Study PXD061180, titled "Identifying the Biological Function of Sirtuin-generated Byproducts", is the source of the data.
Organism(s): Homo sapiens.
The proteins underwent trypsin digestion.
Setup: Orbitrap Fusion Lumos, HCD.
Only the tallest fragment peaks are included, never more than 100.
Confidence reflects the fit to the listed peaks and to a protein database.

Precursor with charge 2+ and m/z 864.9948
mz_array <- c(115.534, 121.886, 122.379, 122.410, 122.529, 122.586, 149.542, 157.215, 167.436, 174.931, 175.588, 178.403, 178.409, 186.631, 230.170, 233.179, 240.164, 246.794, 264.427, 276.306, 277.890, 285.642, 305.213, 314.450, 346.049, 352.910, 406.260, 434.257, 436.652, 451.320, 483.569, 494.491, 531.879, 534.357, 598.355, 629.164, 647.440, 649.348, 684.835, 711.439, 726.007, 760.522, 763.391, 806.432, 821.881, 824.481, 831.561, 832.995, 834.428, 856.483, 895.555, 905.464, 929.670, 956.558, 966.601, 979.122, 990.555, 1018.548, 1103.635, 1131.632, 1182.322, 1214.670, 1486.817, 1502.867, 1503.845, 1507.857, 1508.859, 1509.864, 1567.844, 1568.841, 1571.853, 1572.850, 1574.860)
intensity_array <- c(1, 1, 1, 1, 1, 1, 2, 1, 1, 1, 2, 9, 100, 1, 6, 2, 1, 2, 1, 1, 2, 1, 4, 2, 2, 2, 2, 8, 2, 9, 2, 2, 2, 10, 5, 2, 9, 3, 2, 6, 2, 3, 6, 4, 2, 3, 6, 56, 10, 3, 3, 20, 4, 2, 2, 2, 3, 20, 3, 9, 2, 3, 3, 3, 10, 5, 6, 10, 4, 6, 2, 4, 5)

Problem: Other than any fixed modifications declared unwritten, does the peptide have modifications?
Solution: Yes, it has a TMTpro tag on the N-terminus, oxidation on M9 and a TMTpro tag on K10.

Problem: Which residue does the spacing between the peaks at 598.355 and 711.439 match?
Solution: A gap of 113.084 fits leucine or isoleucine (L/I), residue mass 113.084.

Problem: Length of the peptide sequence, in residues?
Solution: Peptide length = 10 residues.

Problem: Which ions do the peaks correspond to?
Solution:
305.213 cleaved tag
406.260 a1
434.257 b1
451.320 y1
534.357 y2-CH4SO
598.355 y2
647.440 y3-CH4SO
649.348 b3
711.439 y3
760.522 y4-CH4SO
763.391 b4
806.432 a5
831.561 y5-CH4SO
832.995 prec-CH4SO 2+
834.428 b5
856.483 prec-NH3 2+
895.555 y5
905.464 b6
966.601 y6
990.555 a7
1018.548 b7
1103.635 a8
1131.632 b8
1214.670 b9-CH4SO

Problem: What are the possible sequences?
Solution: (tmtpro)-ETNNAAIIM(ox)K(tmtpro)
How sure: confident, 99%
Close rivals: none close

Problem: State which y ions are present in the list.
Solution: y1, y2, y3, y5 and y6.